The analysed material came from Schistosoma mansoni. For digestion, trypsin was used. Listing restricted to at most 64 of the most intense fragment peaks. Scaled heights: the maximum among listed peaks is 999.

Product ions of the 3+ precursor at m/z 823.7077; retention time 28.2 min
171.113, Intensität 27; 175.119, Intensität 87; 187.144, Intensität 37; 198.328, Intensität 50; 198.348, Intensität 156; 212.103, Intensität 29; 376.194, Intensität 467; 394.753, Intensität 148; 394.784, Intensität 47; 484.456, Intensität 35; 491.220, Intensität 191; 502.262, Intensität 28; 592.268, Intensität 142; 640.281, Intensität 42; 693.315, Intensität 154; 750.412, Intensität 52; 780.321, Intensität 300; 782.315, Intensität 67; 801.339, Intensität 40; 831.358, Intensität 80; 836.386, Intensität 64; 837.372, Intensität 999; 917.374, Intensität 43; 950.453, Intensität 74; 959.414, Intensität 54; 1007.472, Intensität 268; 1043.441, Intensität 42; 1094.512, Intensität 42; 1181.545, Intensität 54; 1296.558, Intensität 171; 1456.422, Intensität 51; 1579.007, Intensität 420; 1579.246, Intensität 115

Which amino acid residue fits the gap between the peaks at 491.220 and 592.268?
A difference of 101.048 is observed; it matches threonine (T), residue mass 101.048.

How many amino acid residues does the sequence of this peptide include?
Its length is 25 residues.

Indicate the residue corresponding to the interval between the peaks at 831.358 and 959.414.
Delta = 128.056; match: glutamine (Q) (residue mass 128.059).

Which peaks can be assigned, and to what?
ion	m/z
y1+ +R	175.119
y4+ +GSG	376.194
y5+ +N(+0.98)	491.220
y6+ +T	592.268
y7+ +T	693.315
y9+ +GS	837.372
y10+ +I	950.453
y11+ +G	1007.472
y12+ +S	1094.512
y13+ +S	1181.545
y14+ +D	1296.558
b8+	831.358
b9+ +Q	959.414
y14-NH3++	640.281
b10-NH3+	1043.441
b17-H2O++	836.386
GI internal	171.113

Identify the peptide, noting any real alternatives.
KNNSSNGEQTLDSSGIGSTTN(+0.98)GSGR [99%]

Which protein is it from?
HTH La-type RNA-binding domain-containing protein (A0A3Q0KF80), residues 226 to 250.

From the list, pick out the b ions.
b8 and b9.